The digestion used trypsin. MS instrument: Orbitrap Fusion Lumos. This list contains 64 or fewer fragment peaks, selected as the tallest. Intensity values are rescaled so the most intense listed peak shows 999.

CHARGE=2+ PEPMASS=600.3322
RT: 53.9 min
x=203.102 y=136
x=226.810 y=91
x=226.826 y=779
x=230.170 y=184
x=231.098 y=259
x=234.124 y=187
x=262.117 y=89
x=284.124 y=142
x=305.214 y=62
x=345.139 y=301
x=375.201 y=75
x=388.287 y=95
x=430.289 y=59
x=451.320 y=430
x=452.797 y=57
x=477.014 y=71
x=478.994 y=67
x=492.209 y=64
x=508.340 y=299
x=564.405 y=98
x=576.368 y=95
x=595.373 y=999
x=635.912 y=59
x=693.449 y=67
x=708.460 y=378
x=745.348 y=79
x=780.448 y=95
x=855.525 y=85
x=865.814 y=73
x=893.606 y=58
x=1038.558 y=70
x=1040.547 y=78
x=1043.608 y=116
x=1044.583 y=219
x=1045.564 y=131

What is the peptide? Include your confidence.
TENFLSGK[TMTpro] - almost certain

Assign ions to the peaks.
a2 (203.102) | b2 (231.098) | internal-NF-CO (234.124) | internal-NF (262.117) | tag ion (305.214) | b3 (345.139) | internal-NFL (375.201) | y1 (451.320) | b4 (492.209) | y2 (508.340) | y3 (595.373) | y4 (708.460) | y5 (855.525)

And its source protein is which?
Histidine--tRNA ligase (hisS, P60913), residues 355 to 362.

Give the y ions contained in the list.
y1, y2, y3, y4 and y5.